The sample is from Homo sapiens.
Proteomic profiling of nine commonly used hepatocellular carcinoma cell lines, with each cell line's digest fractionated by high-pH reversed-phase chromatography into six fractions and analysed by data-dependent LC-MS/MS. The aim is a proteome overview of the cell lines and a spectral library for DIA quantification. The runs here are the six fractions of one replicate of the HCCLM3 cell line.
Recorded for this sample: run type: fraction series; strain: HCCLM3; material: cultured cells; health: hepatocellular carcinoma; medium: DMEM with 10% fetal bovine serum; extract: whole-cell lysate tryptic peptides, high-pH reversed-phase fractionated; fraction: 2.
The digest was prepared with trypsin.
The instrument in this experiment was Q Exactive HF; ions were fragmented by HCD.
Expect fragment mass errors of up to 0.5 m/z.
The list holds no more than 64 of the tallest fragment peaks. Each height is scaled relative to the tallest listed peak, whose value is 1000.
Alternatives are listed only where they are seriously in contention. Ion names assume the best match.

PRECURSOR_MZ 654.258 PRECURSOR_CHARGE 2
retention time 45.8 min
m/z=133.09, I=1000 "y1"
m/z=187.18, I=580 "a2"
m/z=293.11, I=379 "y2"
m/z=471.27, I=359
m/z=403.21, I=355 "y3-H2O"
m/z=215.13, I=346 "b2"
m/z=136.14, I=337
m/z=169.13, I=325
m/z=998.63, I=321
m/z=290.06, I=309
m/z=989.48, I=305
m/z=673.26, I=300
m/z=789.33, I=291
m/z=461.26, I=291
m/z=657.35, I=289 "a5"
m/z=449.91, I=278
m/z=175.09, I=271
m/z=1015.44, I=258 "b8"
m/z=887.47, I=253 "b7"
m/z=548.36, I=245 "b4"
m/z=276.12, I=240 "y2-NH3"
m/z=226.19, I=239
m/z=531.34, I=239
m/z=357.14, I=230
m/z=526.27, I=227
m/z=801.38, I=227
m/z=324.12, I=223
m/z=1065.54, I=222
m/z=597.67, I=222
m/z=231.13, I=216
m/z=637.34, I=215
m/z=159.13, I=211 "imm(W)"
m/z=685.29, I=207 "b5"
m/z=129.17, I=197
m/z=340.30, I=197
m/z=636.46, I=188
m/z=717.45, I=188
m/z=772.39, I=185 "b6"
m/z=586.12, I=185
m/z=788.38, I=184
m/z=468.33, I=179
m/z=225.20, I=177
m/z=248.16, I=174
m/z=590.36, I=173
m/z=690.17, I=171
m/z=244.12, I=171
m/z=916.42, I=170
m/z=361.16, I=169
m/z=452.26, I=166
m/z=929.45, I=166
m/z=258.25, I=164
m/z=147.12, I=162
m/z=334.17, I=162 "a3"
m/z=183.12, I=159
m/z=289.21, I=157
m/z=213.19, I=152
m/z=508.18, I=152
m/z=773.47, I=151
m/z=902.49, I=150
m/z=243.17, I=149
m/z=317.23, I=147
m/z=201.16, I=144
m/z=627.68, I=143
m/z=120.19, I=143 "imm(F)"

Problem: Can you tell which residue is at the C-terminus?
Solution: Asparagine, symbol N.

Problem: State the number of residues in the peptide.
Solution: It has 10 residues.

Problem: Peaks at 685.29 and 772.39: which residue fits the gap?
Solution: A difference of 87.10 is observed; it matches serine (S), residue mass 87.03.

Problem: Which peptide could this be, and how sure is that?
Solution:
* VDFWHSDQC[Carbamidomethyl]N | confident, 99%

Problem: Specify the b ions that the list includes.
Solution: b2, b4, b5, b6, b7 and b8.